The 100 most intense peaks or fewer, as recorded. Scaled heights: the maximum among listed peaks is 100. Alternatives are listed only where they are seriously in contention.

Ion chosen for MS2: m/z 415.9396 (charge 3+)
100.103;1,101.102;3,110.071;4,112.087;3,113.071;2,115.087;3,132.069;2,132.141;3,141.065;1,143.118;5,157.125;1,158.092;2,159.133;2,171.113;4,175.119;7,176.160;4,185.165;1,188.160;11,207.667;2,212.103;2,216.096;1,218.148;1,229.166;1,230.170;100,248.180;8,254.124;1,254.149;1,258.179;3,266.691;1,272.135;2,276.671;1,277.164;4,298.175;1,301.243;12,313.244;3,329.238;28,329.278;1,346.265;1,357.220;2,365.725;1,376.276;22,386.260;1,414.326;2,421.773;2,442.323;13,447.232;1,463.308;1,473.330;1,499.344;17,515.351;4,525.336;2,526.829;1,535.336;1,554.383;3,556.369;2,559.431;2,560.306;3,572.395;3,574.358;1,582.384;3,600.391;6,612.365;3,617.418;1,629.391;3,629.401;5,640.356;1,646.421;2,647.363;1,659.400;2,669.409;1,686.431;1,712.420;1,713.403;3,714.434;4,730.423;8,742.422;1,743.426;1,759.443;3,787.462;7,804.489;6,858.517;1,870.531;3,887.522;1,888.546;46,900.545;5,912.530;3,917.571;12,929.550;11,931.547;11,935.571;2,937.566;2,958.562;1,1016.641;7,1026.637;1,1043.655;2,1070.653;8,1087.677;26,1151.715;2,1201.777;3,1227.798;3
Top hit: [+229.1629]-VIGTNRK[+229.1629] (99%)
PTMs: a TMT 6/10/11-plex tag on the N-terminus and a TMT 6/10/11-plex tag on K7
Error: -0.1 ppm
Matched intensity: 49%
Bonds covered: 6 of 6
From protein: Transforming growth factor-beta-induced protein ig-h3 (TGFBI, Q15582)
Residues: 54-60
Organism: Homo sapiens
Precursor neutral mass: 1244.797 Da
Order not fixed by the main ion series: none
What each peak is: 376.276 [y1]; 266.691 [y2^2]; 646.421 [y3]; 804.489 [y5]; 917.571 [y6]; 329.238 [b1]; 442.323 [b2]; 499.344 [b3]; 600.391 [b4]; 714.434 [b5]; 870.531 [b6]; 515.351 [y2-NH3]; 258.179 [y2-NH3^2]; 629.391 [y3-NH3]; 365.725 [y4-NH3^2]; 787.462 [y5-NH3]; 900.545 [y6-NH3]; 582.384 [b4-H2O]; 301.243 [a1]; 414.326 [a2]; 572.395 [a4]; 112.087 [immonium R-NH3]; 230.170 [whole tag]

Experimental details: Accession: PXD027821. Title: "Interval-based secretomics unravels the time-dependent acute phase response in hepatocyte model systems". Sample from Homo sapiens. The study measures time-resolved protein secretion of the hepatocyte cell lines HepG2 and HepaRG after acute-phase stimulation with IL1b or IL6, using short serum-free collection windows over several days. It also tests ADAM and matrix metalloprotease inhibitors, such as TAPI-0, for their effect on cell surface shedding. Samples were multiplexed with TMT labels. Sample conditions: material: secretome (cell culture supernatant). The proteins had been digested by trypsin. The experiment used Q Exactive as its mass spectrometer.